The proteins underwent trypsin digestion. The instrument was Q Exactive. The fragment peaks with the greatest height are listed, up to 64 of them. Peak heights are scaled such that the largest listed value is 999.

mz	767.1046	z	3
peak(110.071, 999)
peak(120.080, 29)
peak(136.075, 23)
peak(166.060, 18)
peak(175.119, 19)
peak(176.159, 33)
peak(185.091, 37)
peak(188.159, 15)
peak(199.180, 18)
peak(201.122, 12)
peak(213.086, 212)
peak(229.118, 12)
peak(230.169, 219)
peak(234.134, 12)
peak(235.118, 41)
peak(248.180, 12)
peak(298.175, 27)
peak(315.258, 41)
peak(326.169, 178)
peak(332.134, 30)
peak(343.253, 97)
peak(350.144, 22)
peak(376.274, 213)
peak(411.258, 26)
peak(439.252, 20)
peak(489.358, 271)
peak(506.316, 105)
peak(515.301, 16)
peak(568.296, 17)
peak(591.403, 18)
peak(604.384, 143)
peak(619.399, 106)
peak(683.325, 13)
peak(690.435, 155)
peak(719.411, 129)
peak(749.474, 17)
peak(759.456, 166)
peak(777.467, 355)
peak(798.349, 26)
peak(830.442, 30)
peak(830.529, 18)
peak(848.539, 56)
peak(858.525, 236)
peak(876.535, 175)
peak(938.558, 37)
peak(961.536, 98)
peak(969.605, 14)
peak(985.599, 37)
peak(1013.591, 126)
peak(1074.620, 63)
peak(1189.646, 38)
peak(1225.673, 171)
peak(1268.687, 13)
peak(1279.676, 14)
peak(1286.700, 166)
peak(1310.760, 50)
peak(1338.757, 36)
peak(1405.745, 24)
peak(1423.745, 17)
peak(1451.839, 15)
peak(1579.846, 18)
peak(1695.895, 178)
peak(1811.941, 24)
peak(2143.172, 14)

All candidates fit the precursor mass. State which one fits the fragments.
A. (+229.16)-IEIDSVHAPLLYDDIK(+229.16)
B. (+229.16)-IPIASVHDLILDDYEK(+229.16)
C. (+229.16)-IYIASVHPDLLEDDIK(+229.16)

(+229.16)-IYIASVHPDLLEDDIK(+229.16), labeled C. b and y ions matched to peaks: 6 for A, 2 for B and 20 for C.

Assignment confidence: very high
Annotation: y1 at 376.274; y2 at 489.358; y3 at 604.384; y4 at 719.411; y6 at 961.536; y7 at 1074.620; y8 at 1189.646; y9 at 1286.700; y10 at 1423.745; b1 at 343.253; b2 at 506.316; b3 at 619.399; b4 at 690.435; b5 at 777.467; b6 at 876.535; b7 at 1013.591; b9 at 1225.673; b10 at 1338.757; b11 at 1451.839; b13 at 1695.895; y5-H2O at 830.442; y9-H2O at 1268.687; y10-H2O at 1405.745; b5-H2O at 759.456; b6-H2O at 858.525; a1 at 315.258; a3 at 591.403; a5 at 749.474; a6 at 848.539; a7 at 985.599; a10 at 1310.760; internal PD-CO at 185.091; internal DL-CO at 201.122; internal PD at 213.086; internal DL at 229.118; internal HP at 235.118; internal PDL at 326.169; internal HPD at 350.144; internal PDLL at 439.252; internal PDLLE at 568.296; internal PDLLED at 683.325; immonium H at 110.071; immonium Y at 136.075; intact tag at 230.169